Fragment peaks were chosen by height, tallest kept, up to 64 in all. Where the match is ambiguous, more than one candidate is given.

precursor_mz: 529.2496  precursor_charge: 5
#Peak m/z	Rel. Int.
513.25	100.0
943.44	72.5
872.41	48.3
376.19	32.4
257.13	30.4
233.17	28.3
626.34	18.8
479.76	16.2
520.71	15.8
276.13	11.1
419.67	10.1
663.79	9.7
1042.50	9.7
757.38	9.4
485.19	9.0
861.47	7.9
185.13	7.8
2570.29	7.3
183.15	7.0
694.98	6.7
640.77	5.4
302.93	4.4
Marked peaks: internal AI = 185.13; y4^2 = 257.13; internal FQ = 276.13; y3 = 376.19; y4 = 513.25; y5 = 626.34; y6 = 757.38; y7 = 872.41; y8 = 943.44; y9 = 1042.50
Hits:
1. TAIFQGGEDRHGEMAVADMIHNSR (prob. 90%)
Mods: none; Chemical formula: C109H172N36O37S2; Calculated mass: 2641.2126 Da; Precursor error: -0.4 ppm; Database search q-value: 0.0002

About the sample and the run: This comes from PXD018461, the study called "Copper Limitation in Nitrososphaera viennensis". Organism: Nitrososphaera viennensis EN76. Recorded for this sample: strain: EN76; material: cells; treatment: copper limitation (TETA chelator); time: 13 days; extract: TRIzol protein extract. The proteins underwent trypsin digestion. For these measurements the instrument was Q Exactive Plus. Charge deconvolution was applied to those fragments whose charge was readable.